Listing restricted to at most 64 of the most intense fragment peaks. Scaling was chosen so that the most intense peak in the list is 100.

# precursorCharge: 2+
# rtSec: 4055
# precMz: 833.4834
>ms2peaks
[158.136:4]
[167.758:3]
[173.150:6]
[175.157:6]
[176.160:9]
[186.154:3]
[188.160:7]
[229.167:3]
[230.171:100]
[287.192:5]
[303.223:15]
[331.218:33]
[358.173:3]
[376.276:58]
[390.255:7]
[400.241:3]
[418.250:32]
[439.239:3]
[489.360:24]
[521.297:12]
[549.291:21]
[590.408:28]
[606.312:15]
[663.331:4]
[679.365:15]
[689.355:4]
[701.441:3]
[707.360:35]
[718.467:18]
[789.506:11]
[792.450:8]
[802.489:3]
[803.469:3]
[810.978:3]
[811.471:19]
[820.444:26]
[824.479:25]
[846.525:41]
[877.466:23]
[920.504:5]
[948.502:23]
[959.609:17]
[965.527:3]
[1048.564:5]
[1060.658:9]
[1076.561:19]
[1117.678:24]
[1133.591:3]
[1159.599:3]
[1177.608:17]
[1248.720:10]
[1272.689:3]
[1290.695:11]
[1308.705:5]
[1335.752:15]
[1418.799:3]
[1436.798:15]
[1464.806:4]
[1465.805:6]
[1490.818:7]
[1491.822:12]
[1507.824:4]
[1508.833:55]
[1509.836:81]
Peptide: [TMT6plex]-TSMGTLGAQTLK[TMT6plex] - 99%
Elemental formula: C66[13C]8H130N16[15N]2O22S; Monoisotopic mass: 1664.9537 Da; Precursor error: -0.9 ppm; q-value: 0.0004; Neutral mass: 1664.952 Da; Order not shown by the fragments: none
Peak assignments: 230.171 is tag ion, 303.223 is a1, 331.218 is b1, 358.173 is int GAQT, 376.276 is y1, 390.255 is a2, 400.241 is b2-H2O, 418.250 is b2, 489.360 is y2, 521.297 is a3, 549.291 is b3, 590.408 is y3, 606.312 is b4, 679.365 is a5, 689.355 is b5-H2O, 701.441 is y4-NH3, 707.360 is b5, 718.467 is y4, 789.506 is y5, 792.450 is a6, 820.444 is b6, 824.479 is precursor-H2O++, 846.525 is y6, 877.466 is b7, 920.504 is a8, 948.502 is b8, 959.609 is y7, 1048.564 is a9, 1060.658 is y8, 1076.561 is b9, 1117.678 is y9, 1159.599 is b10-H2O, 1177.608 is b10, 1248.720 is y10, 1272.689 is b11-H2O, 1290.695 is b11, 1335.752 is y11

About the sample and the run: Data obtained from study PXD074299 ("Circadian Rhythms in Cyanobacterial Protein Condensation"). Source species: Synechococcus elongatus PCC 7942 = FACHB-805. Recorded for this sample: strain: PCC 7942; time: dusk; extract: soluble supernatant fraction. Proteolysis was carried out with trypsin. Instrument and fragmentation method: Orbitrap Fusion Lumos, HCD.